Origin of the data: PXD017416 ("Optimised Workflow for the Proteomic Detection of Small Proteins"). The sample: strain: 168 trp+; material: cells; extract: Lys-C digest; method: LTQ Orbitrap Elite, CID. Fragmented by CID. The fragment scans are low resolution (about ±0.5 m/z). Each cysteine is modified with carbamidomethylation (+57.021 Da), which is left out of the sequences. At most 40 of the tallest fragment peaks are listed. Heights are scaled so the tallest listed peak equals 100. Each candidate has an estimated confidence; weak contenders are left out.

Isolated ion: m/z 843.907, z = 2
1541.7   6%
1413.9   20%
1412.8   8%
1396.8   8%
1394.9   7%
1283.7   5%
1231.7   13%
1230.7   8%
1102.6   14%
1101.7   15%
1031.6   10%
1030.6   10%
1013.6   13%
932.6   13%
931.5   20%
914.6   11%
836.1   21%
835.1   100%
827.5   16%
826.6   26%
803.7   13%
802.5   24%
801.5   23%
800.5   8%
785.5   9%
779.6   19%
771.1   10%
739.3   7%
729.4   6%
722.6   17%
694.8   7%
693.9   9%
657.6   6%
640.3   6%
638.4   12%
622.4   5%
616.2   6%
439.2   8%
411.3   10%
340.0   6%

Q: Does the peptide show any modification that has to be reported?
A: No, nothing to report.

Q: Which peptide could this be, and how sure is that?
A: ENGGVEAVEQRNEQK, 99%

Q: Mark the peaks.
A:
b5-H2O 439.2
b7-NH3 640.3
y12++ 693.9
y13++ 722.6
b8-NH3 739.3
b14++ or y14-NH3++ 771.1
y14++ 779.6
y6-NH3 785.5
y6 802.5
p-H2O++ 835.1
y7 931.5
y7 M+1 932.6
b10 or y8-NH3 1013.6
y8 1030.6
y9 1101.7
y10 1230.7
b12 1283.7
b13-H2O 1394.9
b13 1412.8

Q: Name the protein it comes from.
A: Phosphoserine aminotransferase (serC, P80862), residues 254 to 268.

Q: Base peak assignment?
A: The annotation at m/z 835.1 is p-H2O++, which stands for the whole peptide after loss of water.

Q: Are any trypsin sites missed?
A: Yes, 1; the enzyme did not cut after R11.